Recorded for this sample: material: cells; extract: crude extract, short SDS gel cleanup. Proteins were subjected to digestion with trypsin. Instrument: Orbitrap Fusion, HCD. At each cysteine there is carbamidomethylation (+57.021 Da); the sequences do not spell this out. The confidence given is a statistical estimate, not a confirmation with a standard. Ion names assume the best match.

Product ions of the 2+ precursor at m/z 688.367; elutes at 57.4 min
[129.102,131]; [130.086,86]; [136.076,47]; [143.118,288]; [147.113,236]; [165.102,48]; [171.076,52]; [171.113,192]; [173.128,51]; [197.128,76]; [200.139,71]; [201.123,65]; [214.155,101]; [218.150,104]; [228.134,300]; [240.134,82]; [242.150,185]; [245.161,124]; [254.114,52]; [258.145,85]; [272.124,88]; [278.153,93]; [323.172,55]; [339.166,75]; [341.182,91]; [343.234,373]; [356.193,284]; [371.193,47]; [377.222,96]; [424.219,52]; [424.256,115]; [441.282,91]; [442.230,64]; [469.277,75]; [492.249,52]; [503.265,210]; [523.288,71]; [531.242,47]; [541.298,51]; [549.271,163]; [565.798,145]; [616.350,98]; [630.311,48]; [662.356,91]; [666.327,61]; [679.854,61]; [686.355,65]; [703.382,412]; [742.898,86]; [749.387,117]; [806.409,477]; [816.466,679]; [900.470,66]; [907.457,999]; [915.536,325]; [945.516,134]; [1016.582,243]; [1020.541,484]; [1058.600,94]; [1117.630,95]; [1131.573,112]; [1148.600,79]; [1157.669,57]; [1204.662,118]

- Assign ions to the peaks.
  [(129.102, "y1-H2O"), (130.086, "y1-NH3"), (147.113, "y1"), (173.128, "internal SL-CO"), (200.139, "a3"), (201.123, "internal SL"), (214.155, "internal IQ-CO"), (228.134, "b3"), (242.150, "internal IQ"), (272.124, "internal GDV"), (278.153, "y2"), (339.166, "b4-NH3"), (356.193, "b4"), (377.222, "y3"), (441.282, "a5"), (469.277, "b5"), (492.249, "y4"), (549.271, "y5"), (565.798, "y11-H2O²⁺"), (662.356, "y6"), (679.854, "parent-NH3²⁺"), (749.387, "y7"), (806.409, "y8"), (907.457, "y9"), (1020.541, "y10"), (1131.573, "y11-NH3"), (1148.600, "y11")]

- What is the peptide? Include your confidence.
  {"GGIQITGSLGDVMK": "99%"}
Likely interfering peptide: GLSTTVLSLCPVK (2+, m/z 687.89): b2 171.113, b3 258.145, y3 343.234, y4 503.265, y5 616.350, y6 703.382, y7 816.466, y8 915.536, y9 1016.582, y10 1117.630, y11 1204.662